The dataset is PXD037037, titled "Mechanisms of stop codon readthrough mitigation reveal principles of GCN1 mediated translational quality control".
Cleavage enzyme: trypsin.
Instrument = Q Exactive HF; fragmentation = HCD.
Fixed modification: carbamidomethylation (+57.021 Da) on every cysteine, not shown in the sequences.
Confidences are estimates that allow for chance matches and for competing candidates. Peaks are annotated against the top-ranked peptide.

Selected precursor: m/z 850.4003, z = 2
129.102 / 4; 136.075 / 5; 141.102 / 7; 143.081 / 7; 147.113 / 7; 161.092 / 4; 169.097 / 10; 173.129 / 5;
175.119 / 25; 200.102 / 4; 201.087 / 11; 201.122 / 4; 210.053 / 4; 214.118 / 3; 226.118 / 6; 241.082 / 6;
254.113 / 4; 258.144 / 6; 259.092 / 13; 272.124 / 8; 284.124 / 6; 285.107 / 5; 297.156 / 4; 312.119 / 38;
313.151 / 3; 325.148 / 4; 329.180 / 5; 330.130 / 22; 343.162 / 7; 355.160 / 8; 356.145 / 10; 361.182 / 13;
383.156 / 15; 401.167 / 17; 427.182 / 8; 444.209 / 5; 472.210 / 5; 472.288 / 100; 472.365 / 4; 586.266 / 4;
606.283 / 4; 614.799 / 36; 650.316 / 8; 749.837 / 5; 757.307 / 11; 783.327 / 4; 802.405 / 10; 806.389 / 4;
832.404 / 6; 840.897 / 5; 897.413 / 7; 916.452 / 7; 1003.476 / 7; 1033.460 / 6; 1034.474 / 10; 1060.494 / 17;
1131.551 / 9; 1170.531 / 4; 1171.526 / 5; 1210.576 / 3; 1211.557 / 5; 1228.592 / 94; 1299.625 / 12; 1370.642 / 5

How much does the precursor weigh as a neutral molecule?
1698.786 Da, which is the difference m/z − 1.00728 multiplied by 2.

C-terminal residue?
Arginine, symbol R.

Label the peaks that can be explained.
175.12 (y1 +R); 472.29 (y4 +PTV); 802.41 (y8); 916.45 (y9 +N); 1003.48 (y10 +S); 1060.49 (y11 +G); 1131.55 (y12 +A); 1228.59 (y13 +P); 614.80 (y13++); 1299.63 (y14 +A); 650.32 (y14++); 259.09 (b2 +EE); 330.13 (b3 +A); 401.17 (b4 +A); 472.21 (b5 +A); 1210.58 (y13-H2O); 1211.56 (y13-NH3); 606.28 (y13-NH3++); 241.08 (b2-H2O); 312.12 (b3-H2O); 383.16 (b4-H2O); 444.21 (a5); 141.10 (internal AP-CO); 143.08 (internal AA); 169.10 (internal AP); 173.13 (internal TV-CO); 201.09 (internal EA); 201.12 (internal TV); 214.12 (internal AAA); 226.12 (internal PAG); 254.11 (internal EAA-H2O); 272.12 (internal EAA); 284.12 (internal ADP); 297.16 (internal APAG); 313.15 (internal PAGS); 343.16 (internal EAAA)

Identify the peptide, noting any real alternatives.
EEAAAPAGSNGSADPTVR (confidence 99%)

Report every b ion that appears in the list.
b2, b3, b4 and b5.

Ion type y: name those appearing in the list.
y1, y4, y8, y9, y10, y11, y12, y13 and y14.

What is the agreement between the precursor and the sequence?
Using the theoretical m/z of 850.3977, one obtains an error of +3.0 ppm.

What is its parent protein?
Receptor-mediated endocytosis 1 isoform II (Q7KFZ3, Caenorhabditis elegans), residues 680 to 697; number of other genes with the same peptide: 1.